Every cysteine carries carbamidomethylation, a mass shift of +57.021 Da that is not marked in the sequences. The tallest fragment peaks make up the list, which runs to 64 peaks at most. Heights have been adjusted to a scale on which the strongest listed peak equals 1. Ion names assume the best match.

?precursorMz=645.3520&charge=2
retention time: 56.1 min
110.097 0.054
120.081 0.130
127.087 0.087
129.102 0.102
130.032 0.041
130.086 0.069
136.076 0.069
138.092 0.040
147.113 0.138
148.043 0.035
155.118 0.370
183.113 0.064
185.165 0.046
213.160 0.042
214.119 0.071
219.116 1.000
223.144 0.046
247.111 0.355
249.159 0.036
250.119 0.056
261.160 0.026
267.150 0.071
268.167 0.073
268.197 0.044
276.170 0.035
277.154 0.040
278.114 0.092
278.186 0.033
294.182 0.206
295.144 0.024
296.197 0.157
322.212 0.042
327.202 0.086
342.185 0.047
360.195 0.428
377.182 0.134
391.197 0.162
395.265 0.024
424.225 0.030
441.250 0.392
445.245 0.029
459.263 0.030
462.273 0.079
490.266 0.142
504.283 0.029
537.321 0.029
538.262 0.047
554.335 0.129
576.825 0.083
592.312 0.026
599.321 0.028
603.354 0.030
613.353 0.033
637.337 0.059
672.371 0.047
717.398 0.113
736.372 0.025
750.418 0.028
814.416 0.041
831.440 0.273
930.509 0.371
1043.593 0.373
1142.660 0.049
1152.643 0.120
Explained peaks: 147.113: y1 +K, 294.182: y2 +F, 441.250: y3 +F, 554.335: y4 +I, 717.398: y5 +Y, 831.440: y6 +N, 930.509: y7 +V, 1043.593: y8 +L, 1142.660: y9 +V, 247.111: b2 +M[+15.9949]V, 360.195: b3 +L, 459.263: b4 +V, 736.372: b6 +NY, 129.102: y1-H2O, 130.086: y1-NH3, 276.170: y2-H2O, 277.154: y2-NH3, 424.225: y3-NH3, 814.416: y6-NH3, 183.113: b2-CH4SO, 296.197: b3-CH4SO, 342.185: b3-H2O, 395.265: b4-CH4SO, 672.371: b6-CH4SO, 219.116: a2, 613.353: parent-CH4SO^2, 185.165: internal-VL-CO, 213.160: internal-VL, 214.119: internal-VN, 250.119: internal-NY-CO, 261.160: internal-IF, 267.150: internal-FF-CO, 278.114: internal-NY, 295.144: internal-FF, 327.202: internal-LVN, 377.182: internal-VNY, 391.197: internal-NYI, 490.266: internal-LVNY, 538.262: internal-NYIF, 120.081: immonium F, 136.076: immonium Y
Sequence: M[+15.9949]VLVNYIFFK - 99%
Chemical formula: C64H96N12O14S; Calculated monoisotopic mass: 1288.6890 Da; Mass error: +0.4 ppm; Bonds covered: 9 of 9; Organism: Homo sapiens; Observed mass: 1288.689 Da; Order not fixed by the main ion series: none

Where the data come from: Organism of origin: Homo sapiens. Fragmentation technique: HCD.